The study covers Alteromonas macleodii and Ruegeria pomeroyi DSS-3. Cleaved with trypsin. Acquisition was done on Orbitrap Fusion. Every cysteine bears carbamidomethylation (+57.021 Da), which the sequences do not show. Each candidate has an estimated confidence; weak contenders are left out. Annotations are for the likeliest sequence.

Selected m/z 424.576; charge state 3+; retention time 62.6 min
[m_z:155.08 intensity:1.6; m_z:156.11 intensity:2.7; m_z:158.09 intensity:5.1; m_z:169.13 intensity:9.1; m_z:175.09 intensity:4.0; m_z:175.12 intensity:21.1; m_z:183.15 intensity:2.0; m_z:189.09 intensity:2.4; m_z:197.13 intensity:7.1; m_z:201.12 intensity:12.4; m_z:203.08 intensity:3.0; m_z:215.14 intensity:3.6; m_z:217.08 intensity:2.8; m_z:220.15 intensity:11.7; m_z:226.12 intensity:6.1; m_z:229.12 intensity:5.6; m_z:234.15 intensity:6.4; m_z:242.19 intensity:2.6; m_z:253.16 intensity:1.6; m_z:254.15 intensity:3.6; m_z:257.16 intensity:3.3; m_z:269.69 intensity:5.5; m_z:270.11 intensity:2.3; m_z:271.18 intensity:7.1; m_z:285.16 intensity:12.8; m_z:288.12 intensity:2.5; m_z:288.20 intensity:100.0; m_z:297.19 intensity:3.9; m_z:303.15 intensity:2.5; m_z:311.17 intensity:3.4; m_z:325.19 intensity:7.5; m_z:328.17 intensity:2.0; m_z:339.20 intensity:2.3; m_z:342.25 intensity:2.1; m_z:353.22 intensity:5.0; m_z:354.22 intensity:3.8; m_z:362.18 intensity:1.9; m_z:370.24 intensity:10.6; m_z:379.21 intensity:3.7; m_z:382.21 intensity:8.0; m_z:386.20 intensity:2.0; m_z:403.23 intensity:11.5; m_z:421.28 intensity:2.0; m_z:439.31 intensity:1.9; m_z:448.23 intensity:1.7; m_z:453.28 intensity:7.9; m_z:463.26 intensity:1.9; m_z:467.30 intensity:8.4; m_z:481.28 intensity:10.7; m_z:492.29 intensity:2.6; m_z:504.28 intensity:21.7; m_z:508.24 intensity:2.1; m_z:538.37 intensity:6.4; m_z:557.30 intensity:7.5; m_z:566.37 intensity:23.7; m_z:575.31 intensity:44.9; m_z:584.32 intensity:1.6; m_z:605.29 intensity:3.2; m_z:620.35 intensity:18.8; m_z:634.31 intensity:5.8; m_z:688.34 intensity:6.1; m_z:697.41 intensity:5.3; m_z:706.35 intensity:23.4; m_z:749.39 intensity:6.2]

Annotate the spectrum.
y1-17 at 158.09; int(PV-28) at 169.13; int(MA-28) at 175.09; y1 at 175.12; int(TD-28) at 189.09; int(PV) at 197.13; int(MA) at 203.08; int(TD) at 217.08; int(GAP) at 226.12; b5(2+) at 234.15; b2 at 242.19; int(KGA) at 257.16; int(ATD-18) at 270.11; y2-17 at 271.18; int(ATD) at 288.12; y2 at 288.20; int(GAPV) at 325.19; int(PVM) at 328.17; a4 at 342.25; b4-17 at 353.22; int(KGAP) at 354.22; b4 at 370.24; y3-17 at 386.20; y3 at 403.23; b5 at 467.30; y4 at 504.28; a6 at 538.37; y5-18 at 557.30; b6 at 566.37; y5 at 575.31; y6-18 at 688.34; b7 at 697.41; y6 at 706.35

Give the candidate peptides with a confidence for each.
* LKGAPVMATDLR - 99%
Likely also present: VEGAIFGR, charge 2, m/z 424.73; its peaks: b2 at 229.12; y3 at 379.21; y4 at 492.29; y6 at 620.35; y7 at 749.39